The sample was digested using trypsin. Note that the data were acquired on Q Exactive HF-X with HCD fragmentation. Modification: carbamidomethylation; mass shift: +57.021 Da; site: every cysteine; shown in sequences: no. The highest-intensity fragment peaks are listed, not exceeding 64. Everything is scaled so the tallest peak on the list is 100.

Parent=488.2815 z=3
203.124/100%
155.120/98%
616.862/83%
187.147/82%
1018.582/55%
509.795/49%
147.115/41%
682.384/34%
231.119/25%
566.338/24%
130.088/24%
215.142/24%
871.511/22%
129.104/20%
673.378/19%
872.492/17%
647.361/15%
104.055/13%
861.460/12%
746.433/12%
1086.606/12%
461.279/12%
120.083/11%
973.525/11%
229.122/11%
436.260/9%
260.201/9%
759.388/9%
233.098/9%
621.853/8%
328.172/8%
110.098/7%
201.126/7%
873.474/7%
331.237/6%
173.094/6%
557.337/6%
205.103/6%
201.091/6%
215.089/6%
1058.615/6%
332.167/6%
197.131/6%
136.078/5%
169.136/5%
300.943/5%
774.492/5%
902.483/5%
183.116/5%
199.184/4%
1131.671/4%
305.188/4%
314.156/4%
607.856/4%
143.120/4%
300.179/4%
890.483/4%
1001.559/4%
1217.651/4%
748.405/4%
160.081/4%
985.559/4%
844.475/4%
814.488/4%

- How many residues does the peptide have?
  The peptide is 13 residues long.

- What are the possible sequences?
  VMTIFGTRPEAIK, very strong, 99%

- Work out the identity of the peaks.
  147.115 is y1, 260.201 is y2, 331.237 is y3, 557.337 is y5, 814.488 is y7, 871.511 is y8, 436.260 is y8++, 1018.582 is y9, 509.795 is y9++, 1131.671 is y10, 566.338 is y10++, 616.862 is y11++, 682.384 is y12++, 231.119 is b2, 332.167 is b3, 129.104 is y1-H2O, 130.088 is y1-NH3, 1001.559 is y9-NH3, 607.856 is y11-H2O++, 673.378 is y12-H2O++, 314.156 is b3-H2O, 203.124 is a2, 173.094 is int. EA-CO, 187.147 is int. TI-CO, 197.131 is int. TI-H2O, 201.091 is int. EA, 205.103 is int. MT-CO, 215.089 is int. MT-H2O, 215.142 is int. TI, 233.098 is int. MT, 104.055 is M immonium, 120.083 is F immonium
Looks chimeric with: IDVWGVGTK, charge 2, m/z 487.78; its peaks: 229.122 is b2, 305.188 is y3, 461.279 is y5, 647.361 is y6, 746.433 is y7, 861.460 is y8